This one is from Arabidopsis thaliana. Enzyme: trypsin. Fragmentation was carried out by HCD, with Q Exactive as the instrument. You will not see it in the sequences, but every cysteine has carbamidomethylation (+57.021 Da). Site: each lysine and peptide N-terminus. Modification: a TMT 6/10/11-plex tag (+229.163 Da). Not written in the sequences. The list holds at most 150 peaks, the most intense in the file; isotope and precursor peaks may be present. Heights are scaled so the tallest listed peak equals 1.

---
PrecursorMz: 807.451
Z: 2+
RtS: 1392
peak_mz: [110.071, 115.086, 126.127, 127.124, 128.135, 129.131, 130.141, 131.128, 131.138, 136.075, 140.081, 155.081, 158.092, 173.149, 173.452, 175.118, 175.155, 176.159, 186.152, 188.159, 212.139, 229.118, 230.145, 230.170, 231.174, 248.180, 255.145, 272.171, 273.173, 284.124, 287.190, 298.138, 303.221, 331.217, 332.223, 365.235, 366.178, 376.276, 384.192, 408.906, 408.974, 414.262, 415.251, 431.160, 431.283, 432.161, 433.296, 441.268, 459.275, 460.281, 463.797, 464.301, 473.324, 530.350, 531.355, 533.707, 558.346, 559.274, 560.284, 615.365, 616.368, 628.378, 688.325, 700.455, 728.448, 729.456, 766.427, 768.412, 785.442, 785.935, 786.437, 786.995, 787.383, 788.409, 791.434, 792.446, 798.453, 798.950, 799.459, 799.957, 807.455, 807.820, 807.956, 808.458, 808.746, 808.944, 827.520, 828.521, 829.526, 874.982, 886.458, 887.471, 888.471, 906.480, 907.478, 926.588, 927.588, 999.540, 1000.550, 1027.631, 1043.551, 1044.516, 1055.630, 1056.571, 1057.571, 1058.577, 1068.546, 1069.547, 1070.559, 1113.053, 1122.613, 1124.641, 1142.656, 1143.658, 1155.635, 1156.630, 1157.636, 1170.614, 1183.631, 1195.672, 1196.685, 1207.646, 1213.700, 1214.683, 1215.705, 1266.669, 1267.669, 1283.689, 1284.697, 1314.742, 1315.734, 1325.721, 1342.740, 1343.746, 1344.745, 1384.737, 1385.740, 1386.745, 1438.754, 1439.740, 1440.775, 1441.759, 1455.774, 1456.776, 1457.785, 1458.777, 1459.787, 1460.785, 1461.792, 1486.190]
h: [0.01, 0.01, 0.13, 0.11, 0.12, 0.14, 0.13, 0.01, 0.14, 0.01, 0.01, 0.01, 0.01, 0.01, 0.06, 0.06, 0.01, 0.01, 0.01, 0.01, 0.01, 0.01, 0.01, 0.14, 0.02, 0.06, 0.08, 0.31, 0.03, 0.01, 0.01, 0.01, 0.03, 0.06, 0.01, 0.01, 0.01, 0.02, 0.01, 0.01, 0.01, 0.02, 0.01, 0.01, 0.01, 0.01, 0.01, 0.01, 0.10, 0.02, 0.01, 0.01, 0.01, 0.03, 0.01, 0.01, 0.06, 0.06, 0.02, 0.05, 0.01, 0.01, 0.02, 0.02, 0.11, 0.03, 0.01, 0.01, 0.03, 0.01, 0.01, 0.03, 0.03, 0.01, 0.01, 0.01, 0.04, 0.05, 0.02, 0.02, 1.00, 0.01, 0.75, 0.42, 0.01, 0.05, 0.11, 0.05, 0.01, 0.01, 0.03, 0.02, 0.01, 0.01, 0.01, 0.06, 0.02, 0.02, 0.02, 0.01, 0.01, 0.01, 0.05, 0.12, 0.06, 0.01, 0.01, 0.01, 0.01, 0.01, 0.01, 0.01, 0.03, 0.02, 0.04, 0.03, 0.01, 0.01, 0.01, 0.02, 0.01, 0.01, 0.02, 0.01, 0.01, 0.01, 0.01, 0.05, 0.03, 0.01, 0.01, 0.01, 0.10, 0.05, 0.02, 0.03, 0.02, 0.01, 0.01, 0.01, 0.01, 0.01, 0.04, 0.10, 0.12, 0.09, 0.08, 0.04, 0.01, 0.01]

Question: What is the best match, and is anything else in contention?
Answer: TQVGLVVESAEPR
Match confidence: 90%

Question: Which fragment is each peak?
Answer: 126.127 is reporter ion, 127.124 is reporter ion, 128.135 is reporter ion, 129.131 is reporter ion, 130.141 is reporter ion, 131.138 is reporter ion, 158.092 is y1-17, 175.118 is y1, 229.118 is internal VE, 230.170 is whole tag, 231.174 is whole tag isotope, 255.145 is y2-17, 272.171 is y2, 273.173 is y2 isotope, 298.138 is internal AEP, 303.221 is a1, 331.217 is b1, 332.223 is b1 isotope, 384.192 is y3-17, 431.283 is a2, 441.268 is b2-18, 459.275 is b2, 460.281 is b2 isotope, 530.350 is a3, 531.355 is a3 isotope, 558.346 is b3, 559.274 is y5, 615.365 is b4, 616.368 is b4 isotope, 688.325 is y6, 700.455 is a5, 728.448 is b5, 729.456 is b5 isotope, 787.383 is y7, 798.453 is prec-18(2+), 798.950 is prec-17(2+), 799.459 is prec-17(2+) isotope, 799.957 is prec-17(2+) 2nd isotope, 807.455 is prec(2+), 807.956 is prec(2+) isotope, 808.458 is prec(2+) 2nd isotope, 827.520 is b6, 828.521 is b6 isotope, 829.526 is b6 2nd isotope, 886.458 is y8, 926.588 is b7, 927.588 is b7 isotope, 999.540 is y9, 1000.550 is y9 isotope, 1027.631 is a8, 1055.630 is b8, 1056.571 is y10, 1057.571 is y10 isotope, 1058.577 is y10 2nd isotope, 1124.641 is b9-18, 1142.656 is b9, 1143.658 is b9 isotope, 1155.635 is y11, 1156.630 is y11 isotope, 1157.636 is y11 2nd isotope, 1195.672 is b10-18, 1196.685 is b10-18 isotope, 1213.700 is b10, 1266.669 is y12-17, 1267.669 is y12-17 isotope, 1283.689 is y12, 1284.697 is y12 isotope, 1314.742 is a11, 1325.721 is b11-17, 1342.740 is b11, 1343.746 is b11 isotope, 1344.745 is b11 2nd isotope

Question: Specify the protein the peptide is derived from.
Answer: Glutamate synthase 1 [NADH], chloroplastic (GLT1, Q9LV03), residues 783 to 795 (not unique: other genes encoding it, 3).

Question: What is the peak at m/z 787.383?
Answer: Peak m/z 787.383 -> y7: the last 7 residues (VESAEPR), charge 1+.